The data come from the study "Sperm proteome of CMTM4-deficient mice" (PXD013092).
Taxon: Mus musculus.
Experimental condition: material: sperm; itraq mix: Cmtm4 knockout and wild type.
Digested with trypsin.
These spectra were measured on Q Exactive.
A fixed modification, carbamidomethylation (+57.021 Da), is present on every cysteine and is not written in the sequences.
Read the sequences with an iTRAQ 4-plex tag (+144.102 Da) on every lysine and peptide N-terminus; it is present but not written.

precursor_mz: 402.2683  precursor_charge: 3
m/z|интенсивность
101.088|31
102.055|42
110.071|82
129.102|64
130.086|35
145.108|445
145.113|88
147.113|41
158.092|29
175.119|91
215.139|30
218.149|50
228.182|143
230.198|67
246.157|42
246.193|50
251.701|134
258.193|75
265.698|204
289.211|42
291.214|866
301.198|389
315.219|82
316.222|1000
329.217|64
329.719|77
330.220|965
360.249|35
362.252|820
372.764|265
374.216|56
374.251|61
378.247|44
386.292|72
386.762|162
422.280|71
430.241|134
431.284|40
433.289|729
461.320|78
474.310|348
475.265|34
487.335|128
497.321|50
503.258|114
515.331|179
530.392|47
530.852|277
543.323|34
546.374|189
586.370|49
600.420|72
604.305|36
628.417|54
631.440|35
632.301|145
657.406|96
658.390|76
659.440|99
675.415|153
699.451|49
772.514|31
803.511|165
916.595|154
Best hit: IKEIAAK
Confidence in the match: fairly confident, 90%
PTMs: only the fixed ones | Monoisotopic mass: 1203.7916 Da | Error: -7.1 ppm
Annotation: 330.220 -> b3²⁺ | 291.214 -> y1 | 362.252 -> y2 | 433.289 -> y3 | 145.108 -> intact tag | 474.310 -> y6²⁺ | 265.698 -> b2²⁺ | 546.374 -> y4 | 515.331 -> int KEI | 386.762 -> b4²⁺ | 675.415 -> y5 | 657.406 -> y5-H2O | 658.390 -> y5-NH3 | 258.193 -> b1 | 422.280 -> b5²⁺ | 230.198 -> a1 | 497.321 -> int KEI-H2O | 586.370 -> int KEIA | 530.392 -> b2 | 378.247 -> b4-NH3²⁺ | 102.055 -> E immonium | 631.440 -> a3 | 772.514 -> b4